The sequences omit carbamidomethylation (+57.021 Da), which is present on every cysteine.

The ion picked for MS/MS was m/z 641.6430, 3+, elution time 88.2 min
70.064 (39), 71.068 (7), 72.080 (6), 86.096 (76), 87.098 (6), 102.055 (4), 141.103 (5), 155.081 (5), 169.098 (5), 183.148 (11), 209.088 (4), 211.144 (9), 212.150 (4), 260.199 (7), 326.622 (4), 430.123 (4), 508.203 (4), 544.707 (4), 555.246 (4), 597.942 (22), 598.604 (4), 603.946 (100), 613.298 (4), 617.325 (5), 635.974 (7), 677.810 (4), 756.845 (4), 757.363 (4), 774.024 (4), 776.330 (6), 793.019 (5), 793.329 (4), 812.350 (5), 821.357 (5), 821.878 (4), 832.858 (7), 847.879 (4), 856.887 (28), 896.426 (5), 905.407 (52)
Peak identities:
mz,ion
260.199,y2 +IK
617.325,y5 +PME
613.298,y11^2+
677.810,y12^2+ +E
756.845,y14^2+ +SA
821.357,y15^2+ +E
856.887,y16^2+ +A
905.407,y17^2+ +P
603.946,y17^3+
211.144,b2 +IP
812.350,y15-H2O^2+
847.879,y16-H2O^2+
896.426,y17-H2O^2+
183.148,a2
635.974,precursor-NH3^3+
169.098,internal PA
70.064,immonium P
86.096,immonium L/I
102.055,immonium E
71.068,immonium P iso1
87.098,immonium L/I iso1
Peptide call: IPAESAEDLAASLPMEIK with a calcium ion in place of two protons (+37.947 Da); the site is not settled - 0.30; none of these - 0.70

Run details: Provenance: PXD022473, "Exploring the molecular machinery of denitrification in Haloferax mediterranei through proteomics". Source organism: Haloferax mediterranei ATCC 33500. Experimental condition: strain: R-4 (ATCC 33500); material: membrane fraction (detergent micelles); genotype: wild type; treatment: anaerobic with 50 mM nitrate (denitrifying); time: 6 days anaerobic incubation; medium: 20% salt water with 0.5% yeast extract; extract: Triton X-100 solubilised membrane proteins; method: reversed-phase peptide LC, positive ESI QTOF, Auto MS/MS. The protease used was trypsin. Acquired with CID fragmentation.